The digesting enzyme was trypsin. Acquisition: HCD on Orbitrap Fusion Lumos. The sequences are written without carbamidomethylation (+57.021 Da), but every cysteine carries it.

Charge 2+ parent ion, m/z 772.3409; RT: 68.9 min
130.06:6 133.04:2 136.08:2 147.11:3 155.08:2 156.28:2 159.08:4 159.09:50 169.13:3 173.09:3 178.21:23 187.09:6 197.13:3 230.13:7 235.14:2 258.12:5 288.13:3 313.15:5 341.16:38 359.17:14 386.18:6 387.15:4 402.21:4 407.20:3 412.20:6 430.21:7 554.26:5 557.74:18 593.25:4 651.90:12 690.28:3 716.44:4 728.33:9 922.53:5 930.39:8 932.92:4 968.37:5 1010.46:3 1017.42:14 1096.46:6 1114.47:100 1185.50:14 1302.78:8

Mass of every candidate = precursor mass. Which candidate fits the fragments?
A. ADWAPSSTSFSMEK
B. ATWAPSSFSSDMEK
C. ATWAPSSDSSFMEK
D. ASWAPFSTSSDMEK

ATWAPSSDSSFMEK, choice C.

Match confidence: confident, 99%
Annotation:
1114.47	y(10)
159.09	Imm-W
341.16	b(3)-18
557.74	y(10)^2+
359.17	b(3)
1017.42	y(9)
1185.50	y(11)
728.33	y(6)
930.39	y(8)
430.21	b(4)
230.13	int WA-28
412.20	b(4)-18
1096.46	y(10)-18
258.12	int WA
554.26	y(4)
387.15	int PSSD
593.25	y(11)^2+
402.21	a(4)
147.11	y(1)
407.20	y(3)
288.13	int TW
173.09	b(2)
155.08	b(2)-18